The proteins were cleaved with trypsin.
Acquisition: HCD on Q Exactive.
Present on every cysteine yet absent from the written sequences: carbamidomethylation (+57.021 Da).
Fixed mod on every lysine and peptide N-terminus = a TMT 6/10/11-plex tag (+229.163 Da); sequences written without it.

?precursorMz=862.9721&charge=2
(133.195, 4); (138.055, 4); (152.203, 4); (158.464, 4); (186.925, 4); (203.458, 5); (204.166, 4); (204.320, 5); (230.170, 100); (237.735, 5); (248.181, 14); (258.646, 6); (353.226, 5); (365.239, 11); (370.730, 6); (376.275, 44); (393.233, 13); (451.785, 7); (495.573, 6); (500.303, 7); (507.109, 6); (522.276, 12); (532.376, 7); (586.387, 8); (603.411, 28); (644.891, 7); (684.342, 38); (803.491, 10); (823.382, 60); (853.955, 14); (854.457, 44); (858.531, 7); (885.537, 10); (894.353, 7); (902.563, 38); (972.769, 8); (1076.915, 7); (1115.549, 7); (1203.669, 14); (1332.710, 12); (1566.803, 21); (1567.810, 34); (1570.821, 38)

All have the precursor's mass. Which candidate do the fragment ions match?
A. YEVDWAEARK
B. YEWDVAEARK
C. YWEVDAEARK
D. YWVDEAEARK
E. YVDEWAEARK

B
Compare the matched b and y ions: 8 for A, 11 for B, 6 for C, 6 for D and 6 for E.

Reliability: 0.99
Identified fragments:
230.170  tag ion
823.382  b4
376.275  y1
854.457  p-NH3++
902.563  y6
603.411  y3
1203.669  y8
393.233  b1
522.276  b2
1332.710  y9
365.239  a1
803.491  y5
885.537  y6-NH3
586.387  y3-NH3
532.376  y2
451.785  y6++